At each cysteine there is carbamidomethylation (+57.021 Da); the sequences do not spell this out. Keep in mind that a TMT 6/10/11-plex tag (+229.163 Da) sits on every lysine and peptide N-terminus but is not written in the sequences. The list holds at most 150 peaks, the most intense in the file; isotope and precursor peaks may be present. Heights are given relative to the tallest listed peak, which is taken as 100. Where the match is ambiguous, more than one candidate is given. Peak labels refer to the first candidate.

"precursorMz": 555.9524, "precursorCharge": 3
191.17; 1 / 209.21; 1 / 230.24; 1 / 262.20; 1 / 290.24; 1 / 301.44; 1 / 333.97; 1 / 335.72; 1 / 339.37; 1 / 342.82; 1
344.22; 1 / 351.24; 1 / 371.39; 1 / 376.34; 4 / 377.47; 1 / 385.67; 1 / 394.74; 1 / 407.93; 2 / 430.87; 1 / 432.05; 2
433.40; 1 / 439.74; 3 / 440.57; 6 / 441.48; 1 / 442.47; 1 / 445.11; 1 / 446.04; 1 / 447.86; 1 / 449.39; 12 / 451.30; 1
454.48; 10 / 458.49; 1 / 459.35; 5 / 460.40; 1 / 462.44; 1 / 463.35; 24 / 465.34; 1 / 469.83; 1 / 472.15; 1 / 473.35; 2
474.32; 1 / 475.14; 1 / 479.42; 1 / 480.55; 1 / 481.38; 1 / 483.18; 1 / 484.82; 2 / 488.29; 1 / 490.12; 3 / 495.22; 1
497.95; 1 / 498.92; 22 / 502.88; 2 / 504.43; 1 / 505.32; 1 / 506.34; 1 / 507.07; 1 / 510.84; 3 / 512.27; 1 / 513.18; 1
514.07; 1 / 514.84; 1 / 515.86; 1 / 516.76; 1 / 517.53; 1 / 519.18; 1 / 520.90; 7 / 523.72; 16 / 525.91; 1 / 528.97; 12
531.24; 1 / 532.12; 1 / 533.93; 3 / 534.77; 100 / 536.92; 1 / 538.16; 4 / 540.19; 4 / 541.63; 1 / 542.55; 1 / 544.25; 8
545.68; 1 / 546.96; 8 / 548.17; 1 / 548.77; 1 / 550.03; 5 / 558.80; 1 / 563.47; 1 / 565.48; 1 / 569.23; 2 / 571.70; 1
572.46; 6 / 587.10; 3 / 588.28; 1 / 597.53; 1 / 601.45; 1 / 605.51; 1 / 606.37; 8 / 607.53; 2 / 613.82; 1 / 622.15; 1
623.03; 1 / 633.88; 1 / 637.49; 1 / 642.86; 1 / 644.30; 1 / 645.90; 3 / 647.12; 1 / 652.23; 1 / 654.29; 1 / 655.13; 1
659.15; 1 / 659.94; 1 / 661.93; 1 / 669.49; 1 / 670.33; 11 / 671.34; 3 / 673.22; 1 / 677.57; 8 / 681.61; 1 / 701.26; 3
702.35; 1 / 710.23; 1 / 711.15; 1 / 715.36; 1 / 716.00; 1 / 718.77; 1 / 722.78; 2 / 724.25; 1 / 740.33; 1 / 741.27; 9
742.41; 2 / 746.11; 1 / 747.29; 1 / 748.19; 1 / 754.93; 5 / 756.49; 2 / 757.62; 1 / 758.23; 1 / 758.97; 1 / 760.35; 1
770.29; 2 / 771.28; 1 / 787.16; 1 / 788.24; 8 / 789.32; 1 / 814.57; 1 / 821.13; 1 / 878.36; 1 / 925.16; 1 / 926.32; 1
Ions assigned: 376.34 y1, 377.47 y1+i, 439.74 y5²⁺, 463.35 b6²⁺, 498.92 b7²⁺, 540.19 y7²⁺, 550.03 parent-H2O³⁺, 572.46 b8²⁺, 587.10 b3, 588.28 b3+i, 645.90 b9²⁺, 670.33 y3, 671.34 y3+i, 701.26 b4, 702.35 b4+i, 741.27 y4, 742.41 y4+i, 770.29 b5-H2O, 771.28 b5-H2O+i, 788.24 b5, 789.32 b5+i
Possible identities:
  NENNSHAFM(ox)K (confidence 99%)
Modified residues: oxidation on M9 | Theoretical neutral mass: 1664.8346 Da | Mass error: +0.4 ppm | Intensity explained: 28% | Source protein: Sister chromatid cohesion protein PDS5 homolog A (PDS5A, Q29RF7) | Position in protein: 1042-1051 | Protein's organism: Homo sapiens | Precursor neutral mass: 1664.835 Da

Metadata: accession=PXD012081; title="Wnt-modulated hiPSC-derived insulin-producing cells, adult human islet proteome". Source species: Homo sapiens. Experimental condition: run type: fraction series; material: hiPSC-derived pancreatic endocrine cells and adult pancreatic islets (mixed in TMT pool); extract: basic pH reversed-phase peptide fraction. The protease here was trypsin. The peptide ions were fragmented by CID; the mass spectrometer was Orbitrap Fusion. MS2 resolution: low (0.5 m/z tolerance).